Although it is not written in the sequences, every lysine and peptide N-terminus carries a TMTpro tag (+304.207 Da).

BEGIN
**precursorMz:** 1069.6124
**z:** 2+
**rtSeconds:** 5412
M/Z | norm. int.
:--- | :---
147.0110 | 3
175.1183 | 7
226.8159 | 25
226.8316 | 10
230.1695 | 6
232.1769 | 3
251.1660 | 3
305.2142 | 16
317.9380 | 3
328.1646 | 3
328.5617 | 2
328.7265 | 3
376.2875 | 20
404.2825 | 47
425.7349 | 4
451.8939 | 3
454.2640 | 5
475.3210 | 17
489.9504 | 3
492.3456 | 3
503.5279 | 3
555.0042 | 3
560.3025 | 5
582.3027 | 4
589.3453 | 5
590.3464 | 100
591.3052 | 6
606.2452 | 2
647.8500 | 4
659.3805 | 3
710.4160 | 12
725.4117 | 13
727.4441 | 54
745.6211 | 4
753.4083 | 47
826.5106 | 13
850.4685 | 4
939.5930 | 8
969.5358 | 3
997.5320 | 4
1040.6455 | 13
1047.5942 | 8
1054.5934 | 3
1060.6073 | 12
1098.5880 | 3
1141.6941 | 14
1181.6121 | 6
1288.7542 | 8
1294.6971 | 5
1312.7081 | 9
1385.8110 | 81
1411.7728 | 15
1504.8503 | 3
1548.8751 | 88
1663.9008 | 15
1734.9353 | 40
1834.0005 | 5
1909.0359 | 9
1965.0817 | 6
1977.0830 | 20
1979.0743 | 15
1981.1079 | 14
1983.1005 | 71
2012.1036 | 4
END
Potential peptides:
1) VADYPFTTLVPSLGVVR: 0.99
Modified residues: only the fixed ones
Molecular formula: C94[13C]7H161N21[15N]2O27
Calculated monoisotopic mass: 2137.2108 Da
Error: -0.2 ppm
Share of listed intensity explained: 72%
Backbone bonds with an ion: 11 of 16
Measured neutral mass: 2137.210 Da
Order taken from the database: P11-V16
Peak labels: [(175.1183, "y1"), (305.2142, "tag ion"), (376.2875, "a1"), (404.2825, "b1"), (454.2640, "PSLGV internal"), (475.3210, "b2"), (560.3025, "PFTTL internal"), (590.3464, "b3"), (710.4160, "y7-NH3"), (725.4117, "a4"), (727.4441, "y7"), (753.4083, "b4"), (826.5106, "y8"), (850.4685, "b5"), (939.5930, "y9"), (969.5358, "a6"), (997.5320, "b6"), (1040.6455, "y10"), (1060.6073, "prec-H2O++"), (1098.5880, "b7"), (1141.6941, "y11"), (1181.6121, "b8-H2O"), (1288.7542, "y12"), (1294.6971, "b9-H2O"), (1312.7081, "b9"), (1385.8110, "y13"), (1411.7728, "b10"), (1548.8751, "y14"), (1663.9008, "y15"), (1734.9353, "y16")]

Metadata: Peptides were generated by digestion with trypsin. Source instrument: Orbitrap Fusion Lumos.